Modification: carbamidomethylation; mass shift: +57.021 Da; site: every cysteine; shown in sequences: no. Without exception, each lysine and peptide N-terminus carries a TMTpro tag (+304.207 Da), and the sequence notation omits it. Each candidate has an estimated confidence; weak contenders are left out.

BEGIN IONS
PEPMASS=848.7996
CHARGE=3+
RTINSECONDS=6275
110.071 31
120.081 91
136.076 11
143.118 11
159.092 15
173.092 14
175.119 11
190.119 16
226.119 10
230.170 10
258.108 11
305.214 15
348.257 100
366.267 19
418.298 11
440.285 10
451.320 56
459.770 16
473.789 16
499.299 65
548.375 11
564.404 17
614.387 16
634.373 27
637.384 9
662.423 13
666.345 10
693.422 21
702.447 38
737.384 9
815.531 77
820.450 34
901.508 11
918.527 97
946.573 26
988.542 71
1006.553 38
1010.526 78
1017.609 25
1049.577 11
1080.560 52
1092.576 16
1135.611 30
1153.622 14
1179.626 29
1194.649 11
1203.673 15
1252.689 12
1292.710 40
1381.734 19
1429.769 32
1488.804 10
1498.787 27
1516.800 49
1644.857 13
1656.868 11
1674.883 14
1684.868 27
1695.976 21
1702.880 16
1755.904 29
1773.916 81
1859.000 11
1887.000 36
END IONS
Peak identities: Imm-F = 120.081; y1 = 175.119; internal-APG = 226.119; internal-AEG = 258.108; cleaved tag = 305.214; b1 = 418.298; y4 = 499.299; b4 = 702.447; b5 = 815.531; b6 = 946.573; y9 = 1010.526; b7 = 1017.609; y11 = 1194.649; b9 = 1203.673
Suggested sequence: ILGNLMAEGFLAPGEIDPLNR [near certain]
Molecular formula: C108[13C]7H187N27[15N]2O33S
Precursor error: +1.1 ppm
Explained intensity: 27%
Bonds covered: 10 of 20
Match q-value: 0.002
Organism: Rattus norvegicus
Specificity: one end was not made by the enzyme
Apparently also in the isolation window: TIDWVSFVEIMPQNQK, 3+, precursor 848.47. Ions: y1 = 451.320; b3 = 634.373; y3 = 693.422; b4 = 820.450; y5 = 918.527; b6 = 1006.553; y6 = 1049.577; b7 = 1153.622; b8 = 1252.689; b9 = 1381.734

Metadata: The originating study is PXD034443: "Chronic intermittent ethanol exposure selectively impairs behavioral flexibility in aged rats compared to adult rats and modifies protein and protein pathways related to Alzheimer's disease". Sample source (organism): Rattus norvegicus. Sample details: material: hippocampus; time: aged (70 weeks old at start); tmt mix: ethanol gavage and water gavage rats; fraction: 13. The digestion used trypsin. MS instrument: Q Exactive HF.